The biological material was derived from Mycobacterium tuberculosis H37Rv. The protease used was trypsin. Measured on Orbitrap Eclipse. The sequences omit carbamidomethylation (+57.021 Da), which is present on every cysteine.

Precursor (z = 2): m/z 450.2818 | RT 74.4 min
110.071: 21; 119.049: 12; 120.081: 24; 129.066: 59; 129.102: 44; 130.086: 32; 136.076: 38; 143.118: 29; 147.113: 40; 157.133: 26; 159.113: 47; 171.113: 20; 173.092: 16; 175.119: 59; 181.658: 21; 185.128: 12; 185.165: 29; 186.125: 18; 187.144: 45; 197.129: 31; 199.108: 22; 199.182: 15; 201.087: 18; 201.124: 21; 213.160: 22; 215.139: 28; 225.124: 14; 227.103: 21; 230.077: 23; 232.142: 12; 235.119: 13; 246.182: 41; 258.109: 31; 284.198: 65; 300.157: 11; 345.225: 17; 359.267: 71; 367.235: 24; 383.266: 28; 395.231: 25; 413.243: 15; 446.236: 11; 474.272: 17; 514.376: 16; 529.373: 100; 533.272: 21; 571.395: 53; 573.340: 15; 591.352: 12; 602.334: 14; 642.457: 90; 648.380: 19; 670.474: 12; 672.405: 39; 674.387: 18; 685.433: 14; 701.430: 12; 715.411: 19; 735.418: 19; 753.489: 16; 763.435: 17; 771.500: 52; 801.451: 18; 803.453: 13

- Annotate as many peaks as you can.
  - 147.11: y1 +K
- 246.18: y2 +V
- 359.27: y3 +L
- 529.37: y5 +GI
- 642.46: y6 +L
- 771.50: y7 +E
- 129.07: b2 +GA
- 258.11: b3 +E
- 129.10: y1-H2O
- 130.09: y1-NH3
- 753.49: y7-H2O
- 284.20: int. LGI
- 300.16: int. ELG
- 383.27: int. GILV
- 413.24: int. ELGI

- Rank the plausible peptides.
  GAELGILVK - 99%